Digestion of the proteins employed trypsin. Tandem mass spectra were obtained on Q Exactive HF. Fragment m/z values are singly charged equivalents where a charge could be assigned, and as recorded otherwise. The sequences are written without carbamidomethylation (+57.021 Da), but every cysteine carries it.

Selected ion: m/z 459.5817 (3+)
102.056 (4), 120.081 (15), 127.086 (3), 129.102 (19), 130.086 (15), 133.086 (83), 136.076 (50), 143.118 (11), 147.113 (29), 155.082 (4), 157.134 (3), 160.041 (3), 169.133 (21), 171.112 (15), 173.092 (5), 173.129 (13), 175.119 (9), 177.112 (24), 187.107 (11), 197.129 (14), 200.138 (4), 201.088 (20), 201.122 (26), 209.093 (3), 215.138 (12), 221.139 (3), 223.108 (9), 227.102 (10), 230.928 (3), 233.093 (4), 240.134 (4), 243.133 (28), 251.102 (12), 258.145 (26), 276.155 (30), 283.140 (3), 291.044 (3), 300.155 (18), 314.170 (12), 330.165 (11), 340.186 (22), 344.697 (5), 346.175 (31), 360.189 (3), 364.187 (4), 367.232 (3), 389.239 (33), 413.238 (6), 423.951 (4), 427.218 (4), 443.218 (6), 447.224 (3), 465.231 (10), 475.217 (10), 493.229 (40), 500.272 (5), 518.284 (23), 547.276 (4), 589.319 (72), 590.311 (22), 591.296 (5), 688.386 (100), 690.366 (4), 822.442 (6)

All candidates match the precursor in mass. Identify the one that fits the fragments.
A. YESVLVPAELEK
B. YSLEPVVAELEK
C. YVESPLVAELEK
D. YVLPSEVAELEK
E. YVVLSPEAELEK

It is B, YSLEPVVAELEK.

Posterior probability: 99%
Fragment assignments: 147.113 = y1 | 276.155 = y2 | 389.239 = y3 | 518.284 = y4 | 589.319 = y5 | 688.386 = y6 | 344.697 = y6^2 | 251.102 = b2 | 364.187 = b3 | 493.229 = b4 | 129.102 = y1-18 | 130.086 = y1-17 | 258.145 = y2-18 | 500.272 = y4-18 | 233.093 = b2-18 | 346.175 = b3-18 | 475.217 = b4-18 | 223.108 = a2 | 465.231 = a4 | 143.118 = internal VA-28 | 169.133 = internal PV-28 | 171.112 = internal VA | 173.092 = internal AE-28 | 173.129 = internal SL-28 | 197.129 = internal PV | 201.088 = internal AE | 201.122 = internal SL | 209.093 = internal EP-18 | 215.138 = internal LE-28 | 227.102 = internal EP | 243.133 = internal LE | 300.155 = internal VAE | 314.170 = internal AEL | 330.165 = internal SLE | 340.186 = internal LEP | 367.232 = internal PVVA | 413.238 = internal VAEL | 427.218 = internal SLEP | 102.056 = immonium E | 136.076 = immonium Y